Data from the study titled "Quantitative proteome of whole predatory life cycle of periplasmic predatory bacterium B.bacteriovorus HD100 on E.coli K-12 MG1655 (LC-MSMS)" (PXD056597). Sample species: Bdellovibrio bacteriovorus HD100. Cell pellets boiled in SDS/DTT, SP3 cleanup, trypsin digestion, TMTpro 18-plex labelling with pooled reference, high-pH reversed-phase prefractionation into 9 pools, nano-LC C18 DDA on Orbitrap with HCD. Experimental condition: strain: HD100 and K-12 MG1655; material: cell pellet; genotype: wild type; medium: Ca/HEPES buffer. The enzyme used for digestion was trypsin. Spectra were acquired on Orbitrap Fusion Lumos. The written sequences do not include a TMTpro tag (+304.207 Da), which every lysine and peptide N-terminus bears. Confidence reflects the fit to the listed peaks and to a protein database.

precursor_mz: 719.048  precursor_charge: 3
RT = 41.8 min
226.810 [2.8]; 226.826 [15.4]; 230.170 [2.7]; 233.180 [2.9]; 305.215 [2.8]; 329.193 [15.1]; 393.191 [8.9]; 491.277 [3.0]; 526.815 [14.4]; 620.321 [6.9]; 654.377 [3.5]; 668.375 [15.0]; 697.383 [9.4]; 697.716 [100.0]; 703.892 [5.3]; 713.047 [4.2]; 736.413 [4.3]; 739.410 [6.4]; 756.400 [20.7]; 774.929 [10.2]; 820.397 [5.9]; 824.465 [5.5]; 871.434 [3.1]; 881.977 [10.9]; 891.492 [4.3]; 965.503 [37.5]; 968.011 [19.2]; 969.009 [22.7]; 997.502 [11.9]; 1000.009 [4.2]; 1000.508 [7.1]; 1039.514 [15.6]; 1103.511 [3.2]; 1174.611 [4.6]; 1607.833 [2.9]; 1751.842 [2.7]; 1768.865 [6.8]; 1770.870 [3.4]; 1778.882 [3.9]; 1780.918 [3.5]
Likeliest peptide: GEEKPADAAAVDAM[Oxidation]R - near certain, 99%
Chemical formula: C78[13C]14H153N21[15N]4O31S
Theoretical neutral mass: 2154.1236 Da
Bond coverage: 9 of 14
Protein's organism: Bdellovibrio bacteriovorus
Order not fixed by the main ion series: G1-E2, P5-D7, A13-R15
Peak labels: 305.215 is cleaved tag; 329.193 is y_3-64; 393.191 is y_3; 491.277 is b_2; 526.815 is b_4^2; 620.321 is b_3; 668.375 is b_7^2; 697.716 is precursor-64^3; 703.892 is b_8^2; 713.047 is precursor-18^3; 739.410 is b_9^2; 756.400 is y_8-64; 774.929 is b_10^2; 820.397 is y_8; 824.465 is b_11^2; 881.977 is b_12^2; 1039.514 is y_11-64; 1103.511 is y_11